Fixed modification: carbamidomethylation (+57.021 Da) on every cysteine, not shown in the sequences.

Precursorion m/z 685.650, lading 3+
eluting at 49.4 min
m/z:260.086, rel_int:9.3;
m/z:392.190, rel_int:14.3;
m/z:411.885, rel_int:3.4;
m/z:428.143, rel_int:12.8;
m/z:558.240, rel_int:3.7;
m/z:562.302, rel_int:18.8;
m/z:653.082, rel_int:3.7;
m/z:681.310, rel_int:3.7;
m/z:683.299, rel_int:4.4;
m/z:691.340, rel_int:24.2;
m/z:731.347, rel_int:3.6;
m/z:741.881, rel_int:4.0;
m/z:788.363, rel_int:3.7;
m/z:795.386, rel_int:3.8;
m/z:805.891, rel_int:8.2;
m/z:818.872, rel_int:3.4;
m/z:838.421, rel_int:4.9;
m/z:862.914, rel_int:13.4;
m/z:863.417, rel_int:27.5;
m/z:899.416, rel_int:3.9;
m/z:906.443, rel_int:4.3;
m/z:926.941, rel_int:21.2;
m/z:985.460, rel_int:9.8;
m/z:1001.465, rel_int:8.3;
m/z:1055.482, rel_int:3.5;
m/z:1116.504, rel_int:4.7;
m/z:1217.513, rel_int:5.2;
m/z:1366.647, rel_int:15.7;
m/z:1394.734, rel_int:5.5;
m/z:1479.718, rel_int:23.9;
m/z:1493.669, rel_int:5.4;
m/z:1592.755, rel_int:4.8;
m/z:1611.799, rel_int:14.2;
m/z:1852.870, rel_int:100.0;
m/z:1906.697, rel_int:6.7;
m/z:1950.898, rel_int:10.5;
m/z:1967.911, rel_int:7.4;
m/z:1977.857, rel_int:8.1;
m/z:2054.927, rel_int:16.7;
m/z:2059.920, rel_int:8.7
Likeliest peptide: SDGANMLHLDYFEGLMNK
Assignment confidence: 0.99
Mods: none
Elemental formula: C89H135N23O29S2
Monoisotopic mass: 2053.9237 Da
Intensity explained: 77%
Cleavages seen: 13 of 17
Residues the ladder does not order: H8-L9, G14-L15, M16-K18
Matched peaks: 260.086 -> b3, 392.190 -> y3, 428.143 -> b5-17, 562.302 -> y5, 691.340 -> y6, 805.891 -> y13(2+), 838.421 -> y7, 862.914 -> y14(2+), 863.417 -> y14(2+)+i, 926.941 -> y16(2+), 1001.465 -> y8, 1116.504 -> y9, 1217.513 -> b11, 1366.647 -> y11, 1479.718 -> y12, 1592.755 -> y13-18, 1852.870 -> y16, 1950.898 -> y17-17, 1967.911 -> y17, 2054.927 -> prec

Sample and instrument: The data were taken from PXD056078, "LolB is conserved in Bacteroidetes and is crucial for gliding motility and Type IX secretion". Source organism: Flavobacterium johnsoniae. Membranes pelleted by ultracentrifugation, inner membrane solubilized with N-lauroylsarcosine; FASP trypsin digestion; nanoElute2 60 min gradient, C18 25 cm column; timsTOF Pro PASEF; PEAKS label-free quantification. Proteolysis: trypsin. Instrument of acquisition: timsTOF Pro.